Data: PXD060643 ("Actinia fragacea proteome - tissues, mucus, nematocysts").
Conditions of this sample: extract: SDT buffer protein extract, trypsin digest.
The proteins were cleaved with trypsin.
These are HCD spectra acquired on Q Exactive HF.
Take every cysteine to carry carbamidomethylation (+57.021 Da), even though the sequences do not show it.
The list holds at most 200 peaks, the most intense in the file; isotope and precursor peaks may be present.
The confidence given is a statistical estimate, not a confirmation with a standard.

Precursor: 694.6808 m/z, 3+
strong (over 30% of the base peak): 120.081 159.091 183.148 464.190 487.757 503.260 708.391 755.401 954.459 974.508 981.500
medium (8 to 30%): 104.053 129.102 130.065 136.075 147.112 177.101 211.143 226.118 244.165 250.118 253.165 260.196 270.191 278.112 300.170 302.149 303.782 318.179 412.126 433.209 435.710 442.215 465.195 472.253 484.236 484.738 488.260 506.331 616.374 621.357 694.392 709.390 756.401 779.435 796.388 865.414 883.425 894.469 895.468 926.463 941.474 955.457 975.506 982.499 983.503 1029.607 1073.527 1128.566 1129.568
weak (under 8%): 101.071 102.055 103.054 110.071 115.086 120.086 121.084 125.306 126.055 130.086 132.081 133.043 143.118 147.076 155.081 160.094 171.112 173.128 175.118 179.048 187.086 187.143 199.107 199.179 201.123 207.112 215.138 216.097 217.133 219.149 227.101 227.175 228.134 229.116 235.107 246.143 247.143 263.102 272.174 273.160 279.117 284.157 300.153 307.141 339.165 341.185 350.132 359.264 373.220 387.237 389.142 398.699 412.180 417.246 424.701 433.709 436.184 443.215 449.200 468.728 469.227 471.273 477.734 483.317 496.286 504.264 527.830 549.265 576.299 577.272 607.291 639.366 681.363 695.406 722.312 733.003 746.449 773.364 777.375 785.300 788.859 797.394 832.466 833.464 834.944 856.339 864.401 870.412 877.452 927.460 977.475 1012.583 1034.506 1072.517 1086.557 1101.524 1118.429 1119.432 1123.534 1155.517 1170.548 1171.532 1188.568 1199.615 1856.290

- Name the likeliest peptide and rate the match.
  1. IRPEGQDSAFSWSDFVLK | very strong, 99%

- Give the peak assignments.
  Imm-Q: 101.071
Imm-E: 102.055
Imm-F: 120.081
Imm-F isotope: 121.084
y1-H2O: 129.102
y1-NH3: 130.086
y1: 147.112
Imm-W: 159.091
Imm-W isotope: 160.094
b3-H2O++: 175.118
b2-NH3: 253.165
y2: 260.196
b2: 270.191
b6++: 341.185
int. SDF: 350.132
y3: 359.264
int. WSD: 389.142
b7++: 398.699
int. PEGQ: 412.180
b8-H2O++: 433.209
b8-H2O++ isotope: 433.709
b8++: 442.215
int. SDFV: 449.200
b9-H2O++: 468.728
b9-H2O++ isotope: 469.227
b9++: 477.734
b4: 496.286
y4: 506.331
y5: 621.357
b6: 681.363
y6: 708.391
y6 isotope: 709.390
b14++: 788.859
b7: 796.388
b7 isotope: 797.394
b8-H2O: 865.414
b8: 883.425
y7: 894.469
y7 isotope: 895.468
a9: 926.463
a9 isotope: 927.460
b9: 954.459
b9 isotope: 955.457
y8: 981.500
y8 isotope: 982.499
y8 2nd isotope: 983.503
a10: 1073.527
b10: 1101.524
y9: 1128.566
y9 isotope: 1129.568
b11-H2O: 1170.548
b11-NH3: 1171.532
b11: 1188.568
y10: 1199.615